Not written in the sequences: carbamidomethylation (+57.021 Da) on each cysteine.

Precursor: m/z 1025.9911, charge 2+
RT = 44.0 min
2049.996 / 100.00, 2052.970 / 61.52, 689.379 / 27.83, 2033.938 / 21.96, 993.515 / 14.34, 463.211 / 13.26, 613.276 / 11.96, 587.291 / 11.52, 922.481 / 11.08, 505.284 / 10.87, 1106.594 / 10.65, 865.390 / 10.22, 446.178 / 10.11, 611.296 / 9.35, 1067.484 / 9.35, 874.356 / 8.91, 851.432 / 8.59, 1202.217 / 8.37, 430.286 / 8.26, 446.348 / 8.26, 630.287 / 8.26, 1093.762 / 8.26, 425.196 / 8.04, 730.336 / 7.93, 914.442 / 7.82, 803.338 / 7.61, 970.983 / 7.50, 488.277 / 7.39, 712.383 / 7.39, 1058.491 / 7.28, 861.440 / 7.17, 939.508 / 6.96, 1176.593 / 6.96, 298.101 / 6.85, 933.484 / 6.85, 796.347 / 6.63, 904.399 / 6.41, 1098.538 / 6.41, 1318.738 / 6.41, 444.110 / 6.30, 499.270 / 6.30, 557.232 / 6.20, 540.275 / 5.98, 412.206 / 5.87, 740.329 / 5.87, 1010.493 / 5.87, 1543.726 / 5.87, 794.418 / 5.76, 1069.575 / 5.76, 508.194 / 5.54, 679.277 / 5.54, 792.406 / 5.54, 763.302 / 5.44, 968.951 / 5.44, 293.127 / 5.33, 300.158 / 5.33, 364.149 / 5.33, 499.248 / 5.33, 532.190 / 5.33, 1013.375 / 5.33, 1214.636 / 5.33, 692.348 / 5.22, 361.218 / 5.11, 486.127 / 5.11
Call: ALDAQMDEALAAYQAWGVK
P(correct): 90%
Calculated mass: 2049.9830 Da; Precursor mass error: -7.5 ppm; Cleavages seen: 8 of 18; Organism: Caulobacter vibrioides; Neutral mass: 2049.968 Da
Ions assigned: 851.432 = y7, 922.481 = y8, 993.515 = y9, 1106.594 = y10, 300.158 = b3, 499.248 = b5, 630.287 = b6, 874.356 = b8, 1058.491 = b10, 613.276 = b6-NH3

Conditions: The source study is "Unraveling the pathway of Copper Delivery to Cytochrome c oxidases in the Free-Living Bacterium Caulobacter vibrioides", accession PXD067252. This sample is of Caulobacter vibrioides NA1000 origin. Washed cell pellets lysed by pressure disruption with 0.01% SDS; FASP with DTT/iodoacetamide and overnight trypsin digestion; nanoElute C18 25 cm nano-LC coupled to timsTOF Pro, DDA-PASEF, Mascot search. Sample details: strain: NA1000; material: whole cells. The protease here was trypsin. The mass spectrometer was timsTOF Pro.